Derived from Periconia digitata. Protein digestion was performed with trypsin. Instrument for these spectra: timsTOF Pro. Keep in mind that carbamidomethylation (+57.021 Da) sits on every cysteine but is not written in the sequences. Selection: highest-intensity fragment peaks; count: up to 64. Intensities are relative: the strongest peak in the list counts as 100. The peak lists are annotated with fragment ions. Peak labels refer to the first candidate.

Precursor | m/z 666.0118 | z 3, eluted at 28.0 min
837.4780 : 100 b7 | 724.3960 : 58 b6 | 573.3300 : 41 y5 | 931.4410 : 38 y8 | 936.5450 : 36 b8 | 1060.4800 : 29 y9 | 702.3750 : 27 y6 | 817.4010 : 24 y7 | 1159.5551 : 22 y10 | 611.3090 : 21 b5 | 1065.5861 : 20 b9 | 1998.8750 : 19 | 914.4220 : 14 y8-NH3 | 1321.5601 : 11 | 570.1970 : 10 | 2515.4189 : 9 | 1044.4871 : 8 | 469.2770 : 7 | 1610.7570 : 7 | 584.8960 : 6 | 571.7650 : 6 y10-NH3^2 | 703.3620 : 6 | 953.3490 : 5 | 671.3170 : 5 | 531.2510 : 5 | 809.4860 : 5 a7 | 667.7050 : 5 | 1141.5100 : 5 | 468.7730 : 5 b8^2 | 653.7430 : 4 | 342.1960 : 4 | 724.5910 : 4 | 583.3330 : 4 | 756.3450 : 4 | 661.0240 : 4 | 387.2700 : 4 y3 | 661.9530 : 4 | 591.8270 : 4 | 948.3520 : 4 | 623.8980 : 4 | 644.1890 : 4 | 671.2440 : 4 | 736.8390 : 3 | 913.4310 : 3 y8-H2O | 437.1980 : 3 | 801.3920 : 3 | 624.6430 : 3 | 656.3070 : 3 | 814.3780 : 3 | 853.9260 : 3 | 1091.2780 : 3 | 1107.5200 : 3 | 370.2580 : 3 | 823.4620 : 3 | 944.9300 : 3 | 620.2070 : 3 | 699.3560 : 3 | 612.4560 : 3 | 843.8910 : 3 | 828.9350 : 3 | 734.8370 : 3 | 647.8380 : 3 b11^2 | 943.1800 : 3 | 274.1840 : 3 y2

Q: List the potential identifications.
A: RPEEVLIVENDEGEIVR
Match probability: 99%
Other candidates: none